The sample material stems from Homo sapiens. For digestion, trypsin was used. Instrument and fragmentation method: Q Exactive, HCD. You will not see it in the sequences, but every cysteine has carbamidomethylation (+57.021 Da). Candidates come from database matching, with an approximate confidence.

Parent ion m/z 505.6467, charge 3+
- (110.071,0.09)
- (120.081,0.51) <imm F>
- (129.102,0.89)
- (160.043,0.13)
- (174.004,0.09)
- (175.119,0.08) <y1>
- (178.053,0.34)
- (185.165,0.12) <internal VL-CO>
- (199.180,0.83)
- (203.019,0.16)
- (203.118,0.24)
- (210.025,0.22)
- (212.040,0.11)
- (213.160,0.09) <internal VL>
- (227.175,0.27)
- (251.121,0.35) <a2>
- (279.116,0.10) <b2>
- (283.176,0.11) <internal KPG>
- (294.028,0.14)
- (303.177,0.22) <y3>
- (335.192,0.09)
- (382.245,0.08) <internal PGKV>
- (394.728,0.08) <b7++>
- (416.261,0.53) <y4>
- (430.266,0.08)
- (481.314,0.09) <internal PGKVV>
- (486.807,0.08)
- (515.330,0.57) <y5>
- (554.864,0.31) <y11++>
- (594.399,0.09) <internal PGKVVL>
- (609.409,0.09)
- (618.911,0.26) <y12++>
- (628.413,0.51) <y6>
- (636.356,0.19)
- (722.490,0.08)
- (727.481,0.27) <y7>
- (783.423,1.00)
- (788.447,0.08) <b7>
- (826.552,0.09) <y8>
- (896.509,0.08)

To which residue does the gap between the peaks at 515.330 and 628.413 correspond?
Gap 113.083: leucine or isoleucine (L/I), residue mass 113.084.

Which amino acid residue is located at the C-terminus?
Arginine, R.

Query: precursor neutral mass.
Taking the proton mass 1.00728 off the m/z and then multiplying by 3 gives 1513.918 Da.

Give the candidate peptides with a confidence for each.
* FMKPGKVVLVLAGR (prob. 0.99)

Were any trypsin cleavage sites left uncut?
1 missed: after K6.

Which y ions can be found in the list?
y1, y3, y4, y5, y6, y7, y8, y11 and y12.

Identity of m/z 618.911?
The annotation at m/z 618.911 is y12++, which stands for the last 12 residues (KPGKVVLVLAGR), charge 2+.